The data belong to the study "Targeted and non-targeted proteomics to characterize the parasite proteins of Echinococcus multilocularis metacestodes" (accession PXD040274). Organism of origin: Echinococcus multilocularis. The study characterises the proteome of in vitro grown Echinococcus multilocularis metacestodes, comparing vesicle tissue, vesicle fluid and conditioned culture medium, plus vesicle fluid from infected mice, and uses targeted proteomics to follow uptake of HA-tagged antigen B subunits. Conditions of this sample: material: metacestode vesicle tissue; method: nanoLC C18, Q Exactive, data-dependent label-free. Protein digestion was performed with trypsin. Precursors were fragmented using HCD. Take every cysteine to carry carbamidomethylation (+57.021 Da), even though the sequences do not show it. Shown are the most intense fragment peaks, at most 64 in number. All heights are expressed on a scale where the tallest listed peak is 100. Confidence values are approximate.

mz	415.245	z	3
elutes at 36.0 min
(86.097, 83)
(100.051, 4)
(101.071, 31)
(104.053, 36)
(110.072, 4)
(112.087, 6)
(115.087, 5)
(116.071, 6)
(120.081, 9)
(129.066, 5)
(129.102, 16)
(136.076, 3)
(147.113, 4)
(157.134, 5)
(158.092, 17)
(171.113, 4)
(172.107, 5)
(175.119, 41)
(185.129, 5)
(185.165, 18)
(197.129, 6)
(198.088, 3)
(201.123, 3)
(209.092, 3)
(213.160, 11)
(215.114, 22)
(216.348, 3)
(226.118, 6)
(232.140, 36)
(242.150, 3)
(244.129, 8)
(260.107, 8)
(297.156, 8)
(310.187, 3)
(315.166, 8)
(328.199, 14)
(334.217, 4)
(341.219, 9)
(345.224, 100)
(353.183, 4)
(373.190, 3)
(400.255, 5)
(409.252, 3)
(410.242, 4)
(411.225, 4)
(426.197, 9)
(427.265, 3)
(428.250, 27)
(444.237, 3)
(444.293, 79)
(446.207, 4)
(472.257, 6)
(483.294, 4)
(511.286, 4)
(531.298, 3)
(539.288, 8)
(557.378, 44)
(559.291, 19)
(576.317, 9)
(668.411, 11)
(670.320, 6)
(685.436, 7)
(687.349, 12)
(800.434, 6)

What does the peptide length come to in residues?
Residues: 11.

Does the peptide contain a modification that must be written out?
No, there is none to report.

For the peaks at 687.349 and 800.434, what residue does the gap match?
For a gap of 113.085, the match is leucine or isoleucine (L/I), with residue mass 113.084.

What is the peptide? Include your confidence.
DKALMQLVLGR, 98%

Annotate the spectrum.
175.119: y1
232.140: y2
345.224: y3
444.293: y4
557.378: y5
685.436: y6
244.129: b2
315.166: b3
428.250: b4
559.291: b5
687.349: b6
800.434: b7
158.092: y1-NH3
215.114: y2-NH3
328.199: y3-NH3
427.265: y4-NH3
668.411: y6-NH3
226.118: b2-H2O
297.156: b3-H2O
410.242: b4-H2O
411.225: b4-NH3
670.320: b6-NH3
400.255: a4
531.298: a5
157.134: AL-CO internal
171.113: LG internal
185.129: AL internal
185.165: LV-CO internal
213.160: LV internal
242.150: QL internal
260.107: MQ internal
341.219: QLV internal
373.190: LMQ internal
472.257: MQLV internal
86.097: immonium L/I
101.071: immonium Q
104.053: immonium M
112.087: immonium R-NH3

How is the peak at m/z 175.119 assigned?
The ion observed at m/z 175.119 is y1. It represents the last residue (R), charge 1+.

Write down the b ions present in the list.
b2, b3, b4, b5, b6 and b7.